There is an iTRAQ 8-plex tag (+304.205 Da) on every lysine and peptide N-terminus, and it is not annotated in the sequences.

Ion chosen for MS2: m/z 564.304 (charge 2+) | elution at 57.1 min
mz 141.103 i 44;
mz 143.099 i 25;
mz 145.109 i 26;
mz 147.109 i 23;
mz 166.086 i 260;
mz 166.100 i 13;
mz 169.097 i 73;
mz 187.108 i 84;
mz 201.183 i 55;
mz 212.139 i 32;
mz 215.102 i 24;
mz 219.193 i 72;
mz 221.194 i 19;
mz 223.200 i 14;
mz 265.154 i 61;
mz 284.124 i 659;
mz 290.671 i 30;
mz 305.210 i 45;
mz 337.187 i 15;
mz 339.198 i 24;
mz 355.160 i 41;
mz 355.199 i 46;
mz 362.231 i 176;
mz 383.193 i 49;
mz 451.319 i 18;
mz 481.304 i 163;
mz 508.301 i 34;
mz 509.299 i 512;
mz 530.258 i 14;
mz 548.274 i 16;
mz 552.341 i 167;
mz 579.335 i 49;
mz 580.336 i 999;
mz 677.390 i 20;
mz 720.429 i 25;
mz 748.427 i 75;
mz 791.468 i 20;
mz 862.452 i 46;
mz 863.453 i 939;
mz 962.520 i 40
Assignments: 141.103 = int(AP-CO); 166.086 = y1; 169.097 = int(AP); 187.108 = int(DV-CO); 215.102 = int(DV); 265.154 = y2; 284.124 = int(PAD); 305.210 = cleaved tag; 355.160 = int(APAD); 362.231 = b1; 383.193 = int(PADV); 481.304 = a2; 509.299 = b2; 530.258 = y5-H2O; 548.274 = y5; 552.341 = a3; 580.336 = b3; 677.390 = b4; 720.429 = a5; 748.427 = b5; 863.453 = b6; 962.520 = b7
Shortlist: {"GFAPADVF": "high"}
Mods: only the fixed ones | Calculated monoisotopic mass: 1126.5966 Da | Matched intensity: 89% | Bond coverage: 7 of 7 | Observed mass: 1126.593 Da

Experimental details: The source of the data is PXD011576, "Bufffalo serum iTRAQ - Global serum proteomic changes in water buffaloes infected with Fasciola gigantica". Sample: Bos taurus. Enzyme: trypsin. The instrument in this experiment was LTQ Orbitrap; ions were fragmented by HCD.